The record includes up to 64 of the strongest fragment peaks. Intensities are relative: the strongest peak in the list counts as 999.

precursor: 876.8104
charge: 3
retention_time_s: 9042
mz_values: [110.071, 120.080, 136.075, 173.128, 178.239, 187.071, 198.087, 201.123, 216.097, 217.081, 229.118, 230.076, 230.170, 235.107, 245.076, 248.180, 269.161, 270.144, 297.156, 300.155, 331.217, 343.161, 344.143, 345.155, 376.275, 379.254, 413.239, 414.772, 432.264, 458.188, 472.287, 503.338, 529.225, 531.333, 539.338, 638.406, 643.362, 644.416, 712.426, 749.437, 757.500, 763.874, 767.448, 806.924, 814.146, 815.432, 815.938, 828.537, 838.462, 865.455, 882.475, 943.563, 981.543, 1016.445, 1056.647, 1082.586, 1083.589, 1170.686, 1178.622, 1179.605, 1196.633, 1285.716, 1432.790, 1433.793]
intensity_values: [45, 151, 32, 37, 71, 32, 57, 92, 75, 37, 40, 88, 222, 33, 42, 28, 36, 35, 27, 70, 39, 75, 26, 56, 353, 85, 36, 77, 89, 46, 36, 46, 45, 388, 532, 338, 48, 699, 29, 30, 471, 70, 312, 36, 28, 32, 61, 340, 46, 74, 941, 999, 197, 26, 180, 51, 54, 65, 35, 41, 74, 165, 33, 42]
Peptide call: (tmt)-TTVLLADINDFNTVN(deam)EVYK(tmt)
Confidence: 0.99
Precursor error: -0.2 ppm
Share of listed intensity explained: 89%
Bonds covered: 18 of 18
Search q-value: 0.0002
Protein match: 2-iminobutanoate/2-iminopropanoate deaminase (A0ABI7YKF6)
Organism: Felis catus
Precursor neutral mass: 2627.409 Da
Order not shown by the fragments: none
Fragment annotation: 120.080: imm. F | 136.075: imm. Y | 173.128: int(TV-CO) | 187.071: int(AD) | 198.087: int(NT-H2O) | 201.123: int(TV) | 216.097: int(NT) | 217.081: int(N(deam)E-CO) | 229.118: int(DI) | 230.076: int(ND) | 230.170: cleaved tag | 245.076: int(N(deam)E) | 300.155: int(LAD) | 331.217: b1 | 343.161: int(DIN) | 344.143: int(VN(deam)E) | 376.275: y1 | 413.239: int(LLAD) | 432.264: b2 | 458.188: int(DIND) | 503.338: a3 | 531.333: b3 | 539.338: y2 | 638.406: y3 | 644.416: b4 | 749.437: y4-H2O | 757.500: b5 | 767.448: y4 | 828.537: b6 | 865.455: y5-NH3 | 882.475: y5 | 943.563: b7 | 981.543: y6 | 1056.647: b8 | 1082.586: y7 | 1083.589: y7 13C | 1170.686: b9 | 1178.622: y8-H2O | 1179.605: y8-NH3 | 1196.633: y8 | 1285.716: b10 | 1432.790: b11 | 1433.793: b11 13C

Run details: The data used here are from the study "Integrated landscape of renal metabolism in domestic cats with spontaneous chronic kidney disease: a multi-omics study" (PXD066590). This sample is of Felis catus origin. Sample details: material: kidney cortex. Proteins were proteolysed with trypsin. The data come from Orbitrap Fusion Lumos.